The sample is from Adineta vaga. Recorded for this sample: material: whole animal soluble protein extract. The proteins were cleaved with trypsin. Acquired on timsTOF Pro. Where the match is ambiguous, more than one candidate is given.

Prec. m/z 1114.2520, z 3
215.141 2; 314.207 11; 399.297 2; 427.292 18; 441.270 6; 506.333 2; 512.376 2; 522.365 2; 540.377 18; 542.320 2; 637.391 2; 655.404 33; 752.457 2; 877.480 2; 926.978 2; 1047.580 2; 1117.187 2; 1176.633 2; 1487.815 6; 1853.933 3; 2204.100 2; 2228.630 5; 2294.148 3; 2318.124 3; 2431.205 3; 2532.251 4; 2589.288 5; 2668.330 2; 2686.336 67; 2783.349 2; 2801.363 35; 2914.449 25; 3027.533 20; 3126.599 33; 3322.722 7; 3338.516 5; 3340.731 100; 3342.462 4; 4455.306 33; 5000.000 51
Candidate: TIVILDPGTIDDQTHYAPTIEGIQQDVFIK 0.90
Monoisotopic mass: 3339.7238 Da | Mass error: +3.1 ppm | Cleavages seen: 14 of 29 | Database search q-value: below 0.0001 | Residues the ladder does not order: T1-I2, D11-A17, P18-I20, G22-I23, Q24-D26, V27-K30
Peak labels:
b2 215.141
b3 314.207
a4 399.297
b4 427.292
internal VILD 441.270
y4 506.333
b5-H2O 522.365
b5 540.377
b6-H2O 637.391
b6 655.404
b7 752.457
y7 877.480
y9 1047.580
y10 1176.633
y13 1487.815
b17 1853.933
b21 2294.148
y20 2318.124
y21 2431.205
y22 2532.251
y23 2589.288
y24-H2O 2668.330
y24 2686.336
y25-H2O 2783.349
y25 2801.363
y26 2914.449
y27 3027.533
y28 3126.599
prec 3340.731